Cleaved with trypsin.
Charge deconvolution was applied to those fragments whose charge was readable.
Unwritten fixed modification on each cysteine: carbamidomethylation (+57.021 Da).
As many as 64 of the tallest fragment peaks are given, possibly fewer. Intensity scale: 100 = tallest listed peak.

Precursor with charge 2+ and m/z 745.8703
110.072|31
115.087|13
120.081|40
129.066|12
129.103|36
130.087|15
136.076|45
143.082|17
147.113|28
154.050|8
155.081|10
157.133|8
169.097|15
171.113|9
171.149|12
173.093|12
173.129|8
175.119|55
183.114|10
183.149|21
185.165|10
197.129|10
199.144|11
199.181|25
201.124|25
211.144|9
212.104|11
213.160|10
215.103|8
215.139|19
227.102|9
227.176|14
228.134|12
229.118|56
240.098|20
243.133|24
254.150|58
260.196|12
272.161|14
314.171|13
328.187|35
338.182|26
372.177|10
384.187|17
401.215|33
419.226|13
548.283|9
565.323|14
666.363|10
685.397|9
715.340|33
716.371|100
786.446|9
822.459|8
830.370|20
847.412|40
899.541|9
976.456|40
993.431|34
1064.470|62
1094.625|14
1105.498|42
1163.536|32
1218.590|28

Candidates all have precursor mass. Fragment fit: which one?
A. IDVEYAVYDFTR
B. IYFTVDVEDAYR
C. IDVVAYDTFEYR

Candidate C. b and y ions matched in the spectrum: 4 for A, 2 for B and 9 for C.

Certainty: 0.90
Peak identities: 175.119 [y1] | 338.182 [y2] | 715.340 [y5] | 830.370 [y6] | 993.431 [y7] | 1064.470 [y8] | 1163.536 [y9] | 229.118 [b2] | 328.187 [b3] | 201.124 [a2] | 314.171 [internal DVV] | 120.081 [imm(F)] | 136.076 [imm(Y)]